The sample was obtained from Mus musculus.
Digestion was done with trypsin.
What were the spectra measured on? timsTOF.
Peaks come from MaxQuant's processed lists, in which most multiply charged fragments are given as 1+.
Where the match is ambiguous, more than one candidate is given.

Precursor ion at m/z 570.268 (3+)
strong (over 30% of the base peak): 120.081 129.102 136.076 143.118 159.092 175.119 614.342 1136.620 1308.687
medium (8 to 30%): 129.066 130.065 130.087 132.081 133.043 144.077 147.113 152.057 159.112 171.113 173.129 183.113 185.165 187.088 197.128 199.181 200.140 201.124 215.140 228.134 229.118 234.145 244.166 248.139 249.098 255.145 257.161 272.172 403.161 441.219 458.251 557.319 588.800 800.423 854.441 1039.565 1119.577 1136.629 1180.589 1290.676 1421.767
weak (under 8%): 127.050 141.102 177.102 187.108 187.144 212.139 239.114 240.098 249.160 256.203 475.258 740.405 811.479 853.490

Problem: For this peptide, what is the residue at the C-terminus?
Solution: R, that is, arginine.

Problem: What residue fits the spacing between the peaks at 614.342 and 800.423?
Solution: The match is tryptophan (W): gap 186.081, residue mass 186.079.

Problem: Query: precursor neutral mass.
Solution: 1707.782 Da. Working: subtract the proton mass 1.00728 from the m/z, then multiply by 3.

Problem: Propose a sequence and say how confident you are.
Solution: {"QQYC(+57.02)LDTWGVWPR": "99%"}

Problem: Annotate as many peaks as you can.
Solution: C(cam) immonium = 133.043, Y immonium = 136.076, W immonium = 159.092, y1 = 175.119, b2-H2O = 239.114, b2-NH3 = 240.098, y2-NH3 = 255.145, y2 = 272.172, b3-NH3 = 403.161, y3 = 458.251, y4 = 557.319, y5 = 614.342, y6 = 800.423